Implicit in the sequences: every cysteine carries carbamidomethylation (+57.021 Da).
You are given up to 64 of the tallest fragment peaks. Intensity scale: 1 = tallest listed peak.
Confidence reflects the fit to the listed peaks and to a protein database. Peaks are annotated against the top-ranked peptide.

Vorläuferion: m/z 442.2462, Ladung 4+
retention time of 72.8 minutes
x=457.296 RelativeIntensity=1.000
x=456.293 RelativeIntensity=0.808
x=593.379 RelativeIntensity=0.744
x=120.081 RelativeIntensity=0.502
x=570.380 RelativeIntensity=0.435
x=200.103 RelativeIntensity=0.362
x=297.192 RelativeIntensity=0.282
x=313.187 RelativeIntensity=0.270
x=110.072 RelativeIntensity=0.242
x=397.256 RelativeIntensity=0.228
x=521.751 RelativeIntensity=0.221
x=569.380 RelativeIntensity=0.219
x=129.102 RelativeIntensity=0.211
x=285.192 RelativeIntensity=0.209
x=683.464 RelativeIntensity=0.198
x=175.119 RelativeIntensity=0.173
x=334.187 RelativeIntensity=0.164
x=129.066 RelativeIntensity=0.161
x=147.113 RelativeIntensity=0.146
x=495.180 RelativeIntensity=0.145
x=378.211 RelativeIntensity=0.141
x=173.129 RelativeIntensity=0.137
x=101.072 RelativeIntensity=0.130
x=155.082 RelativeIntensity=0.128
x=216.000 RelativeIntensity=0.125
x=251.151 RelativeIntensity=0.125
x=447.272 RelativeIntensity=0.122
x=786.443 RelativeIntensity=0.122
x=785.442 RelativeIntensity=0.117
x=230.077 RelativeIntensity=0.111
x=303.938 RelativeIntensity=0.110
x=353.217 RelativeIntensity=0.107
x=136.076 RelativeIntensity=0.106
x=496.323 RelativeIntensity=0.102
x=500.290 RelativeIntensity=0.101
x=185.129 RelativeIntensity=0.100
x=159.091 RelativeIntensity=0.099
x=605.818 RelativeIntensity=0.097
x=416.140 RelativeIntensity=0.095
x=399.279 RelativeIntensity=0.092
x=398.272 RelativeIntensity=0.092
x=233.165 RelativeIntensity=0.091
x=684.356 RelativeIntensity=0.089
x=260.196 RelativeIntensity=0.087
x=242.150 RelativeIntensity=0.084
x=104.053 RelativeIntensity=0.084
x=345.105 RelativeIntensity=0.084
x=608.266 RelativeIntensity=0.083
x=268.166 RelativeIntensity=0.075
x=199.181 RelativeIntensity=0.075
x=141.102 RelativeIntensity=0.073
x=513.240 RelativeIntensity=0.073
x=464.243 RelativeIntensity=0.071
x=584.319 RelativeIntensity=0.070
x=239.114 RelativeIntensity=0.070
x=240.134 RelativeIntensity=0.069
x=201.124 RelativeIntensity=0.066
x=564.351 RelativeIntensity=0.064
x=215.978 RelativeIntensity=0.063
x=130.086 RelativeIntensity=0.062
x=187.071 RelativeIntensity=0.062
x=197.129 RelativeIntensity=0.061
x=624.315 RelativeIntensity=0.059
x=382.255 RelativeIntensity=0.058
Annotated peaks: 101.072 -> a1 | 110.072 -> immonium H | 120.081 -> immonium F | 129.102 -> y1-H2O | 130.086 -> y1-NH3 | 147.113 -> y1 | 240.134 -> b2-NH3 | 260.196 -> y2 | 297.192 -> y5^2 | 334.187 -> internal PVH | 345.105 -> internal DND | 353.217 -> b3-NH3 | 397.256 -> y3 | 416.140 -> internal ADND | 447.272 -> internal LPVH | 464.243 -> b8-H2O^2 | 496.323 -> y4 | 500.290 -> b4-NH3 | 521.751 -> b9-H2O^2 | 593.379 -> y5
Suggested sequence: QKLFQADNDLPVHLK
Chance of being right: 0.90
Modifications: none | Theoretical neutral mass: 1764.9523 Da | Precursor error: +1.9 ppm | Intensity explained: 35% | Bond coverage: 5 of 14 | Protein: Cytochrome c oxidase subunit 7A1, mitochondrial (Cox7a1, P56392) | Protein positions: 30-44 | Neutral mass: 1764.956 Da | Stretches of unproven order: Q1-L10
Probably mixed in: AGALLPAIR, 2+, precursor 441.28. Ions: 129.066 -> b2 | 175.119 -> y1 | 200.103 -> b3 | 313.187 -> b4 | 456.293 -> y4 | 569.380 -> y5

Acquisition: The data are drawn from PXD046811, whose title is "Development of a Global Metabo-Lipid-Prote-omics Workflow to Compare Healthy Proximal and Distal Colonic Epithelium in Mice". Material from Mus musculus was analysed. Sample conditions: genotype: wild type; health: healthy. Digest: trypsin. Instrument: Q Exactive HF-X, HCD.